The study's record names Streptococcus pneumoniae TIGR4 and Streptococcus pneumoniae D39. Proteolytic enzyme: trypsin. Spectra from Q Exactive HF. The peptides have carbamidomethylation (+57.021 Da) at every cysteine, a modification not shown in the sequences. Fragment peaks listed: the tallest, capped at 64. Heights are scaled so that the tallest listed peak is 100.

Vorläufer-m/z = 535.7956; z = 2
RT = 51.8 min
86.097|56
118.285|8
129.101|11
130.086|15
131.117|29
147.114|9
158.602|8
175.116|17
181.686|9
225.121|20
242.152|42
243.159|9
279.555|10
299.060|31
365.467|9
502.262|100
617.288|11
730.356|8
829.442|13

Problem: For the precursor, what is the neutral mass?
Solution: With 1.00728 as the proton mass, (m/z − 1.00728) × 2 = 1069.577 Da.

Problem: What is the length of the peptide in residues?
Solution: It has 9 residues.

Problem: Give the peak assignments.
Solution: y4 (502.262); y5 (617.288); y7 (829.442); b2 (242.152); b2-NH3 (225.121); imm L/I (86.097)

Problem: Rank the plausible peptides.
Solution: LQVLDPTER
Chance of being right: 0.99

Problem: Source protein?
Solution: Immunoglobulin A1 protease (iga, Q59947, Streptococcus pneumoniae), residues 1665 to 1673.

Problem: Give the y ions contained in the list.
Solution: y4, y5 and y7.

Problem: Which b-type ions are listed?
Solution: b2.